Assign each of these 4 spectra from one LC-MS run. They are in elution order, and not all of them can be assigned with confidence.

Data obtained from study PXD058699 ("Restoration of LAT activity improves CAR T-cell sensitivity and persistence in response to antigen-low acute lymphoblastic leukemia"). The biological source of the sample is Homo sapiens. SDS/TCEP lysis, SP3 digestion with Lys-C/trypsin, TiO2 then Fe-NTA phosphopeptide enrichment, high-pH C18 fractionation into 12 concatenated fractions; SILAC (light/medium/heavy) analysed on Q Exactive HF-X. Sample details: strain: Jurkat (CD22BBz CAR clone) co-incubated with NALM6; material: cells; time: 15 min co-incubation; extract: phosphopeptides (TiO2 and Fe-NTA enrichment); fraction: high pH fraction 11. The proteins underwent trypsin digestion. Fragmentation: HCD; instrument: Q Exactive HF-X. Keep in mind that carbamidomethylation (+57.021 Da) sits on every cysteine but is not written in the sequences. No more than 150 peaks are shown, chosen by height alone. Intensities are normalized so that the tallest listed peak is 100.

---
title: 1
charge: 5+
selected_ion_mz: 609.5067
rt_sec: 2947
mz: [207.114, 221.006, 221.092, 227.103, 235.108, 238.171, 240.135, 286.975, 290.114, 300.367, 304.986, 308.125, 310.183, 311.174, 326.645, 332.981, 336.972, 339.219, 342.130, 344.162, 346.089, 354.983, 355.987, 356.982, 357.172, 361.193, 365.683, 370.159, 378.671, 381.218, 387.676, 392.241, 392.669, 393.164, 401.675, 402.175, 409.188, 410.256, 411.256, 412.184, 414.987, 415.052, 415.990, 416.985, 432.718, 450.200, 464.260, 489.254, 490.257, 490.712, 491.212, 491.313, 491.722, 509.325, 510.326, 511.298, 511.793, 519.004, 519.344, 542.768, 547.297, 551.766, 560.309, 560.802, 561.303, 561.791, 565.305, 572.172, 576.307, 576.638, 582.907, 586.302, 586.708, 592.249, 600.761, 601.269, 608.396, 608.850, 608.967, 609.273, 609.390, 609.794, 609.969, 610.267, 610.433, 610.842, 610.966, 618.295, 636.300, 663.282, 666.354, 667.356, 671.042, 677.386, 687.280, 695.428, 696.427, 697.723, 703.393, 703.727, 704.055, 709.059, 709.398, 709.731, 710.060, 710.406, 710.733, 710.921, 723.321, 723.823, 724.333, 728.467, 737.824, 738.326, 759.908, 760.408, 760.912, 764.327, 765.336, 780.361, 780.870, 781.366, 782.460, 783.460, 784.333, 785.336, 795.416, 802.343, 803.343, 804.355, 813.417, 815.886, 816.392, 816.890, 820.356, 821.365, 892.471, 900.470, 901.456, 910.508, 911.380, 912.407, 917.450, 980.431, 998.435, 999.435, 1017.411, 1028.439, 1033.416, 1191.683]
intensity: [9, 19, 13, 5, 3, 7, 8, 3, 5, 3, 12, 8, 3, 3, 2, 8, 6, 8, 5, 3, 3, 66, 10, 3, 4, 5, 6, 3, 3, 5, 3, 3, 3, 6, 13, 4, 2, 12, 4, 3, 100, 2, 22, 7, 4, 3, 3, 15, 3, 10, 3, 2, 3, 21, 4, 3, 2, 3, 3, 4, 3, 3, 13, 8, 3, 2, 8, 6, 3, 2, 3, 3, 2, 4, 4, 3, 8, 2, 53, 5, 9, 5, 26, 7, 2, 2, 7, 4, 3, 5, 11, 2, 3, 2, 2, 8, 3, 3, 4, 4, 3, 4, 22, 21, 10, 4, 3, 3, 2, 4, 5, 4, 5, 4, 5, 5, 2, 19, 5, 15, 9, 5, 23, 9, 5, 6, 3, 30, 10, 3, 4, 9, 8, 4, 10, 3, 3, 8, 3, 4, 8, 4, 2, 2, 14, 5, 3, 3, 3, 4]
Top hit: ESR(+6.02)QES(+79.97)DPEDDDVK(+4.03)K(+4.03)PALQSSVVATSK(+4.03) - leaning; alternatively ES(+79.97)R(+6.02)QESDPEDDDVK(+4.03)K(+4.03)PALQSSVVATSK(+4.03) - doubtful
Localization is not certain.
Matched peaks (first sequence): 238.171 is y2 | 339.219 is y3 | 361.193 is b3-H2O | 392.241 is y4-H2O | 410.256 is y4 | 411.256 is y4+i | 489.254 is b4-H2O | 490.257 is b4-H2O+i | 491.313 is y5-H2O | 509.325 is y5 | 510.326 is y5+i | 519.004 is y15³⁺ | 618.295 is b5-H2O | 636.300 is b5 | 695.428 is y7 | 696.427 is y7+i | 709.398 is y20³⁺ | 709.731 is y20³⁺+i | 710.060 is y20³⁺+2i | 728.467 is y14²⁺ | 782.460 is y8 | 783.460 is y8+i | 820.356 is b7-H3PO4 | 821.365 is b7-H3PO4+i | 910.508 is y9 | 1191.683 is y12

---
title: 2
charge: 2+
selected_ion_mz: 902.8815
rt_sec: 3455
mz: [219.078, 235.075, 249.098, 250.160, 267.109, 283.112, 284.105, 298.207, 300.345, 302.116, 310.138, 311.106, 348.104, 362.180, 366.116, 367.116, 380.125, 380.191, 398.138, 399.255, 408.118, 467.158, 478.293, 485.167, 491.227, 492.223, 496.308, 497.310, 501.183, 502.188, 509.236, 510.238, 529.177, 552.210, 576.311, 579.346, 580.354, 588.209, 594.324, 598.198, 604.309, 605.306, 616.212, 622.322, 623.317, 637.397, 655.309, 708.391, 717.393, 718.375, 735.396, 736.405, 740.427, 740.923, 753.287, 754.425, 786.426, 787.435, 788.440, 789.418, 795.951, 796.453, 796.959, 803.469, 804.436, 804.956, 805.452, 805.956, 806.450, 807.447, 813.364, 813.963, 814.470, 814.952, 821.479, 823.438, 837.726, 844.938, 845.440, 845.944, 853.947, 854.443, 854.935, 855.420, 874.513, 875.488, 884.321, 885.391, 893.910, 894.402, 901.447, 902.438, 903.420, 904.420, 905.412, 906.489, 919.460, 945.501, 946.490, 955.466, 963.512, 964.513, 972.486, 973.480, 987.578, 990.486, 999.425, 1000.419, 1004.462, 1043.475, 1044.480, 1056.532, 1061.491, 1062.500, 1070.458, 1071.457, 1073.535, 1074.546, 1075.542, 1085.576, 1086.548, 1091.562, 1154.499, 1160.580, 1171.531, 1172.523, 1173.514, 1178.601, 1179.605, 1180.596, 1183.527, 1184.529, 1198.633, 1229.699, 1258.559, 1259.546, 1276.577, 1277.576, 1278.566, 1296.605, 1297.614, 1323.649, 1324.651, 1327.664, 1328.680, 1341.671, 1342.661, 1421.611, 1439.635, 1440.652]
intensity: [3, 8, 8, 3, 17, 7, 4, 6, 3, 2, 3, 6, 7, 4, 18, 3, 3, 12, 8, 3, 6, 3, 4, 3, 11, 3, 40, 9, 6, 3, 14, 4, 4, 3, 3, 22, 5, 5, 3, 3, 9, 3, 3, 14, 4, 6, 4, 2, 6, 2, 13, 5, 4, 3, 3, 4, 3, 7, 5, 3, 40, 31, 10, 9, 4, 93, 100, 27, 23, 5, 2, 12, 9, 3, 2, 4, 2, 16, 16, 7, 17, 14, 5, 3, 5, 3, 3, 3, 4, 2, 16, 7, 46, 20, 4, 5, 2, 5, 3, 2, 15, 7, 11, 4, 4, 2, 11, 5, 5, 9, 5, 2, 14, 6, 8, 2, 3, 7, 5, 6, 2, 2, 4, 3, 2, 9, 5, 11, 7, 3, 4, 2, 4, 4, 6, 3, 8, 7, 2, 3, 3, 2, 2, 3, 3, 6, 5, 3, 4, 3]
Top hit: M(+15.99)SMYSQGTPET(+79.97)PTFK(+4.03) - confident
Modified residues: oxidation on M1, phosphorylation on T11 and a SILAC label on K15 | Mass error: +4.8 ppm
Matched peaks: 235.075 is b2 | 298.207 is y2 | 302.116 is b3-CH4SO | 348.104 is b3-H2O | 366.116 is b3 | 367.116 is b3+i | 380.125 is internal-T(+79.97)PT | 399.255 is y3 | 408.118 is internal-PET(+79.97) | 478.293 is y4-H2O | 496.308 is y4 | 497.310 is y4+i | 501.183 is a4 | 502.188 is a4+i | 529.177 is b4 | 552.210 is b5-CH4SO | 579.346 is y5-H3PO4 | 580.354 is y5-H3PO4+i | 598.198 is b5-H2O | 616.212 is b5 | 708.391 is y6-H3PO4 | 753.287 is internal-PET(+79.97)PTF | 884.321 is b8-H2O | 906.489 is y8-H3PO4 | 963.512 is y9-H3PO4 | 964.513 is y9-H3PO4+i | 1004.462 is y8 | 1043.475 is y9-H2O | 1044.480 is y9-H2O+i | 1061.491 is y9 | 1062.500 is y9+i | 1091.562 is y10-H3PO4 | 1171.531 is y10-H2O | 1172.523 is y10-NH3 | 1178.601 is y11-H3PO4 | 1179.605 is y11-H3PO4+i | 1258.559 is y11-H2O | 1259.546 is y11-NH3 | 1276.577 is y11 | 1277.576 is y11+i | 1341.671 is y12-H3PO4 | 1439.635 is y12

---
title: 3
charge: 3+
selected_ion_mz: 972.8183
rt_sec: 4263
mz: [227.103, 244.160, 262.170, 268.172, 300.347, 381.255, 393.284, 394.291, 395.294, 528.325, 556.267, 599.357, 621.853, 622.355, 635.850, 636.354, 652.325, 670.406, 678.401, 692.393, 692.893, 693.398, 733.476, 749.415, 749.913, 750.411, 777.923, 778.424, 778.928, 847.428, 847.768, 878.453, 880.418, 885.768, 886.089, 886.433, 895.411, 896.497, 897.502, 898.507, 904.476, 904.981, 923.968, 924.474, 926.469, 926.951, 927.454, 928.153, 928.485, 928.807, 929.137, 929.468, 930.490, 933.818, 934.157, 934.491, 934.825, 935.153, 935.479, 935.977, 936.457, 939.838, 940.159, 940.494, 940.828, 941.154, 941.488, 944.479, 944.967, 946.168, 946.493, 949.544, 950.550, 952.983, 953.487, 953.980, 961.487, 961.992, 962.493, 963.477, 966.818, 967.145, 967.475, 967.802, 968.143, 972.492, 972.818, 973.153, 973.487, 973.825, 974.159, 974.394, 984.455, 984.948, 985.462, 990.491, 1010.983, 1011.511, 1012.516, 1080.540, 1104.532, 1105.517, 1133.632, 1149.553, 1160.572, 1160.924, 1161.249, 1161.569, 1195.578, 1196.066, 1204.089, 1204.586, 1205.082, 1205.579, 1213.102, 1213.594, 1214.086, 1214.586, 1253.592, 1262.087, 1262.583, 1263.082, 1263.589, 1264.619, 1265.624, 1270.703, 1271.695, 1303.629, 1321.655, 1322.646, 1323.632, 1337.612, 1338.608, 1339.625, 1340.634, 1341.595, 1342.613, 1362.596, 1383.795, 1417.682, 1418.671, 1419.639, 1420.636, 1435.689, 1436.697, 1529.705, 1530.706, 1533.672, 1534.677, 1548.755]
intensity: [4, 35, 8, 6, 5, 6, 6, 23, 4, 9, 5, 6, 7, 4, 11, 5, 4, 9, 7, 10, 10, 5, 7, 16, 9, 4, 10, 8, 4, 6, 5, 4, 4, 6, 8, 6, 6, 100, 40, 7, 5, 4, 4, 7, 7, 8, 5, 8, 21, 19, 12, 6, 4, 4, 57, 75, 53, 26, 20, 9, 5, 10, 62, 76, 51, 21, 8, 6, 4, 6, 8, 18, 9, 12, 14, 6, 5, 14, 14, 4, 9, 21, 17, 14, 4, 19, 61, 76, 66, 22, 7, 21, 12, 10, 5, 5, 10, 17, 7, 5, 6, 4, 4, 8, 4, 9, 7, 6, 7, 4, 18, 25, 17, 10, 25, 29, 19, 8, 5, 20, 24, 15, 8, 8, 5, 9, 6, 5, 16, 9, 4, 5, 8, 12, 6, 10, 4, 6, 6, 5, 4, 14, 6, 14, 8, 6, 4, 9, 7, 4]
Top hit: K(+4.03)EK(+4.03)PELSEPSHLNGPSS(+79.97)DPEAAFLSR(+6.02) - fairly confident; alternatively K(+4.03)EK(+4.03)PELSEPSHLNGPS(+79.97)SDPEAAFLSR(+6.02) - doubtful
Localization is not certain.
Modified residues: a SILAC label on K1, a SILAC label on K3, phosphorylation on S17 and a heavy SILAC label on R26 | Mass error: +2.8 ppm
Matched peaks (first sequence): 227.103 is internal-PE | 244.160 is b2-H2O | 262.170 is b2 | 268.172 is y2 | 381.255 is y3 | 394.291 is b3 | 395.294 is b3+i | 528.325 is y4 | 556.267 is internal-PELSE | 599.357 is y5 | 635.850 is b11²⁺ | 636.354 is b11²⁺+i | 670.406 is y6 | 692.393 is b12²⁺ | 692.893 is b12²⁺+i | 693.398 is b12²⁺+2i | 733.476 is b6 | 749.415 is b13²⁺ | 749.913 is b13²⁺+i | 750.411 is b13²⁺+2i | 777.923 is b14²⁺ | 778.424 is b14²⁺+i | 778.928 is b14²⁺+2i | 885.768 is y24³⁺ | 896.497 is y8 | 897.502 is y8+i | 898.507 is y8+2i | 904.476 is b17-H3PO4²⁺ | 904.981 is b17-H3PO4²⁺+i | 940.159 is precursor-H3PO4³⁺ | 940.494 is precursor-H3PO4³⁺+i | 940.828 is precursor-H3PO4³⁺+2i | 944.967 is b17-NH3²⁺ | 949.544 is b8 | 950.550 is b8+i | 961.992 is b18-H3PO4²⁺ | 962.493 is b18-H3PO4²⁺+i | 966.818 is precursor-H2O³⁺ | 967.145 is precursor-NH3³⁺ | 967.475 is precursor-NH3³⁺+i | 967.802 is precursor-NH3³⁺+2i | 968.143 is precursor-NH3³⁺+3i | 972.818 is precursor³⁺ | 973.153 is precursor³⁺+i | 973.487 is precursor³⁺+2i | 973.825 is precursor³⁺+3i | 984.455 is y18²⁺ | 984.948 is y18²⁺+i | 1010.983 is b18²⁺ | 1011.511 is y9 | 1012.516 is y9+i | 1080.540 is y10-H3PO4 | 1133.632 is b10 | 1213.102 is y23-H3PO4²⁺ | 1213.594 is y23-H3PO4²⁺+i | 1214.086 is y23-H3PO4²⁺+2i | 1214.586 is y23-H3PO4²⁺+3i | 1253.592 is y23-NH3²⁺ | 1262.087 is y23²⁺ | 1262.583 is y23²⁺+i | 1263.082 is y23²⁺+2i | 1263.589 is y23²⁺+3i | 1264.619 is y12-H3PO4 | 1265.624 is y12-H3PO4+i | 1270.703 is b11 | 1321.655 is y13-H3PO4 | 1322.646 is y13-H3PO4+i | 1362.596 is y12 | 1383.795 is b12 | 1419.639 is y13 | 1420.636 is y13+i | 1435.689 is y14-H3PO4 | 1436.697 is y14-H3PO4+i | 1533.672 is y14 | 1534.677 is y14+i | 1548.755 is y15-H3PO4

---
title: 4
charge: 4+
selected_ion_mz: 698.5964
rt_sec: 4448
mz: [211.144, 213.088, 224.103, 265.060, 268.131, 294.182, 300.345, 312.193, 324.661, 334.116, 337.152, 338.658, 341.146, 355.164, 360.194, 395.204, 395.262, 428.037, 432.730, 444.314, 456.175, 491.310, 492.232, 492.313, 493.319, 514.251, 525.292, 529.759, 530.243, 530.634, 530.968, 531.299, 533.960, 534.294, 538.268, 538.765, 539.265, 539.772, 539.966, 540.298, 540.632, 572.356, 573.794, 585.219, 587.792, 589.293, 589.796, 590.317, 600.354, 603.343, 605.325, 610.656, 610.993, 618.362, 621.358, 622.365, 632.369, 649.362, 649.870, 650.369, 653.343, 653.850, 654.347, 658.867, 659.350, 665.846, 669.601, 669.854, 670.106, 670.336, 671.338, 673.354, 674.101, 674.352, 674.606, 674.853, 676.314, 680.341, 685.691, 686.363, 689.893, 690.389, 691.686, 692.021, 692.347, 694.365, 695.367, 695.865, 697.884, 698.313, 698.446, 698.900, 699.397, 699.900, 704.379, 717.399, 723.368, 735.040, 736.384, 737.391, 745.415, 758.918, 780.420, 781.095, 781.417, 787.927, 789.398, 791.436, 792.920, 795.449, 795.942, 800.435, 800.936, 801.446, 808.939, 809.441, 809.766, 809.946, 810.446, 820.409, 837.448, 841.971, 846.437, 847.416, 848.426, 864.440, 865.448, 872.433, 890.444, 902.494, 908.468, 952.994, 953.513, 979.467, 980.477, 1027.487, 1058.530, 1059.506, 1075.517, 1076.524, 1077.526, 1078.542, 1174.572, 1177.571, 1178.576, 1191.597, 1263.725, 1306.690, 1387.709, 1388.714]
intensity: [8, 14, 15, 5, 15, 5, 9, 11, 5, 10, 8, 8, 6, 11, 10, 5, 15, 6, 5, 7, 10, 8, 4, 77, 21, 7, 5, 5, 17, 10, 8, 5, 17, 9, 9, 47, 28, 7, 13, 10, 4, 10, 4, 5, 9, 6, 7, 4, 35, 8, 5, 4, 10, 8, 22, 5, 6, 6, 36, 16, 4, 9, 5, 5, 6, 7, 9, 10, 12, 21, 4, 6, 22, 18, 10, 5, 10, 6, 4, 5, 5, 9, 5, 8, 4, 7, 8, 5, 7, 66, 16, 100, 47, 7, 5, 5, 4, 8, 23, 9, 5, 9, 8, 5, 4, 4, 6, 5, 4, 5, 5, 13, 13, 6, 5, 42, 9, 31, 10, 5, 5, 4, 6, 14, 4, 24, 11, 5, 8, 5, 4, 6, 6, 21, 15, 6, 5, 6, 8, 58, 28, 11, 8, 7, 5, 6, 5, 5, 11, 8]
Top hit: S(+79.97)PTSPSHLTHFK(+4.03)PLTPDQDEPPFK(+4.03) - fairly confident; alternatively SPTS(+79.97)PSHLTHFK(+4.03)PLTPDQDEPPFK(+4.03) - doubtful
Localization is not certain.
Modified residues: phosphorylation on S1, a SILAC label on K12 and a SILAC label on K24 | Mass error: +2.1 ppm
Matched peaks (first sequence): 211.144 is internal-PL | 213.088 is internal-PD | 265.060 is b2 | 268.131 is b3-H3PO4 | 294.182 is internal-PLT-H2O | 312.193 is internal-PLT | 338.658 is b7-H3PO4²⁺ | 341.146 is internal-PDQ | 355.164 is b4-H3PO4 | 395.204 is b8-H3PO4²⁺ | 395.262 is y3 | 432.730 is y7²⁺ | 444.314 is internal-K(+4.03)PLT | 456.175 is internal-PDQD | 492.313 is y4 | 493.319 is y4+i | 514.251 is b10-H3PO4²⁺ | 529.759 is y9-H2O²⁺ | 530.243 is y9-NH3²⁺ | 538.765 is y9²⁺ | 539.265 is y9²⁺+i | 585.219 is internal-PDQDE | 587.792 is b11-H3PO4²⁺ | 589.293 is y10²⁺ | 589.796 is y10²⁺+i | 603.343 is y5-H2O | 621.358 is y5 | 622.365 is y5+i | 653.850 is b12-H3PO4²⁺ | 654.347 is b12-H3PO4²⁺+i | 674.101 is precursor-H3PO4⁴⁺ | 674.352 is precursor-H3PO4⁴⁺+i | 674.606 is precursor-H3PO4⁴⁺+2i | 674.853 is precursor-H3PO4⁴⁺+3i | 676.314 is b7-H3PO4 | 694.365 is y12²⁺ | 736.384 is y6 | 737.391 is y6+i | 758.918 is b14-H3PO4²⁺ | 780.420 is y20³⁺ | 789.398 is b8-H3PO4 | 809.441 is b15-H3PO4²⁺ | 809.946 is b15-H3PO4²⁺+i | 810.446 is b15-H3PO4²⁺+2i | 846.437 is y7-H2O | 847.416 is y7-NH3 | 848.426 is y7-NH3+i | 864.440 is y7 | 865.448 is y7+i | 890.444 is b9-H3PO4 | 902.494 is y15²⁺ | 952.994 is y16²⁺ | 979.467 is y8 | 980.477 is y8+i | 1027.487 is b10-H3PO4 | 1058.530 is y9-H2O | 1059.506 is y9-NH3 | 1076.524 is y9 | 1077.526 is y9+i | 1174.572 is b11-H3PO4 | 1177.571 is y10 | 1178.576 is y10+i | 1306.690 is b12-H3PO4 | 1387.709 is y12 | 1388.714 is y12+i